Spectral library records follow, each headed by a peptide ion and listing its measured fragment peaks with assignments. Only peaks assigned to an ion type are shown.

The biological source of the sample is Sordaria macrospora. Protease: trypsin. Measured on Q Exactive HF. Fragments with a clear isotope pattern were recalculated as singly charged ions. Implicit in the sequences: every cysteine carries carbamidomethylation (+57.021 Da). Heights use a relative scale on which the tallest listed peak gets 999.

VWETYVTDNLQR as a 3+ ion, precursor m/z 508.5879
746.380=999 y6
530.305=738 y4
645.331=638 y5
136.076=548 Y immonium
286.155=519 b2
175.119=441 y1
201.124=344 int(VT)
416.262=327 y3
303.178=286 y2
159.092=217 W immonium
258.162=216 a2
729.357=199 y6-17
498.235=194 b4-18
399.166=187 int(WET-18)
316.129=167 int(WE)
415.199=154 b3
679.309=152 b5
661.293=143 b5-18
513.280=141 y4-17
628.310=121 y5-17
217.082=115 int(TD)
265.118=115 int(TY)
376.150=114 int(ETY-18)
516.240=107 b4
417.176=106 int(WET)
364.185=104 int(TYV)
845.451=88 y7
651.315=77 a5
331.124=76 int(TDN)
346.177=75 int(TYV-18)
173.129=74 int(VT-28)
237.123=73 int(TY-28)
183.113=68 int(VT-18)
394.161=63 int(ETY)
230.078=58 int(DN)
158.093=57 y1-17
Posterior probability: 99%